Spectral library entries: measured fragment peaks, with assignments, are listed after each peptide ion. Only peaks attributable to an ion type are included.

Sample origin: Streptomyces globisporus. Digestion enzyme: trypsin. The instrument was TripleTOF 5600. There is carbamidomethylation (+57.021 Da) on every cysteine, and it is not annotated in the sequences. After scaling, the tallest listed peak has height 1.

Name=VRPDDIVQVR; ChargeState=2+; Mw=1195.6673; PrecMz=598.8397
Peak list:
72.0820:0.099[immonium V] 86.0980:0.087[immonium L/I] 158.0950:0.107[y1-NH3] 175.1220:0.378[y1] 213.0880:0.076[internal PD]
239.1520:1.000[b2-NH3] 256.1770:0.304[b2] 257.1650:0.115[y2-NH3] 468.2600:0.067[b4] 471.2570:0.072[y8++]
583.2860:0.316[b5] 614.3940:0.328[y5] 696.3690:0.117[b6] 729.4240:0.106[y6] 795.4370:0.103[b7]
941.5060:0.281[y8]
Est. probability: 0.99